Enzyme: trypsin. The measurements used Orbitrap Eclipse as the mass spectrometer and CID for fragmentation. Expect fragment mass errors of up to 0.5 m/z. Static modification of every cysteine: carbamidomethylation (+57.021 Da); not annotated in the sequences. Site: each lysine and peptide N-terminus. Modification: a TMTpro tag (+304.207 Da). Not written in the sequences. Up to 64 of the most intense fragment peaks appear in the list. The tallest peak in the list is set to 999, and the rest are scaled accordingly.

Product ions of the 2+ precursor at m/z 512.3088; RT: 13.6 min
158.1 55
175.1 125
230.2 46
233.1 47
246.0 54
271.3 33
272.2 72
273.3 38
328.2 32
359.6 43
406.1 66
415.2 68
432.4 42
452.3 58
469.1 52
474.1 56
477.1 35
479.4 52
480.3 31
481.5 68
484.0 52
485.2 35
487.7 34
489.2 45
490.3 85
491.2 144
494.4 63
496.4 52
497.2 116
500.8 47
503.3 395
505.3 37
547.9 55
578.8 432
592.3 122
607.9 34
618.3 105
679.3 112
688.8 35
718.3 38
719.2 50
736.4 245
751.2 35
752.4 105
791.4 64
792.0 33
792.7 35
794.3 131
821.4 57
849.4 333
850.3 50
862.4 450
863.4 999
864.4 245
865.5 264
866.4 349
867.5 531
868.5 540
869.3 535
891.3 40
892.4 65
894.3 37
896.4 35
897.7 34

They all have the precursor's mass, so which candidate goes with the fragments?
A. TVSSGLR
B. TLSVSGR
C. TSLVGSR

The answer is A, TVSSGLR. Matching the b and y ions to the spectrum gives 9 for A, 6 for B and 4 for C.

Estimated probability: 0.95
Ion assignments:
y1-17: 158.1
y1: 175.1
b1: 406.1
y4-17: 415.2
p-18^2+: 503.3
b2: 505.3
b3: 592.3
y6: 618.3
b4: 679.3
b5-18: 718.3
b5: 736.4
b6: 849.4
b6 isotope: 850.3